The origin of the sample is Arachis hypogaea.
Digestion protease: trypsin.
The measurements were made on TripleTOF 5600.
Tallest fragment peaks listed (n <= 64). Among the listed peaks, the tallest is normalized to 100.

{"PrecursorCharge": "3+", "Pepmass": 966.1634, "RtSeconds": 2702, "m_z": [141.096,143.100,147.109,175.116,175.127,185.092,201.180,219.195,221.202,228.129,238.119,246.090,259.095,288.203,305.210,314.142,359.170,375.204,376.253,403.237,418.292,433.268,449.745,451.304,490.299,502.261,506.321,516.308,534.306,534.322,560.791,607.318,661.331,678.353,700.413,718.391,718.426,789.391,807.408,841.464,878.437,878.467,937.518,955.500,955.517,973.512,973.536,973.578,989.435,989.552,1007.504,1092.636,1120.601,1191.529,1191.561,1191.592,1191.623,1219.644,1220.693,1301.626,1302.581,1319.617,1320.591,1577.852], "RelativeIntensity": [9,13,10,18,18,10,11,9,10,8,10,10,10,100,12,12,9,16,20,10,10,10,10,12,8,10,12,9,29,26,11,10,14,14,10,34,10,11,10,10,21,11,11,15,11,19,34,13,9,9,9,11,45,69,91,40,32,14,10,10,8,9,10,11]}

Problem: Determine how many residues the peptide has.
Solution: Residues: 25.

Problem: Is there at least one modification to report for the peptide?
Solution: Yes, the peptide carries an iTRAQ 8-plex tag on the N-terminus.

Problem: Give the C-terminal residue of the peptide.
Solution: Arginine (R)

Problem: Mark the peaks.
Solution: y1 +R (175.12), y2 +I (288.20), y3 +D (403.24), y5 +GF (607.32), y6 +A (678.35), y7 +E (807.41), y8 +A (878.44), y11 +PSE (1191.56), y12 +Q (1319.62), b1 +(itraq8)-A (376.25), b2 +G (433.27), b3 +T (534.32), b5 +PS (718.39), b8 +PTG (973.54), b9 +F (1120.60), b10 +V (1219.64), b13 +MNL (1577.85), y6-NH3 (661.33), y7-H2O (789.39), y12-H2O (1301.63), y12-NH3 (1302.58), b3-H2O (516.31), b8-H2O (955.52), a3 (506.32), int(PS) (185.09), int(MN) (246.09), cleaved tag (305.21)

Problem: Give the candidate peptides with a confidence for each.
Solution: (itraq8)-AGTPSPTGFVMNLQPSEAEAGFDIR, near certain

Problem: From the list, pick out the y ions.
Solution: y1, y2, y3, y5, y6, y7, y8, y11 and y12.

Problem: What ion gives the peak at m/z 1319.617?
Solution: You are looking at y12 at m/z 1319.617, which corresponds to the last 12 residues (QPSEAEAGFDIR), charge 1+.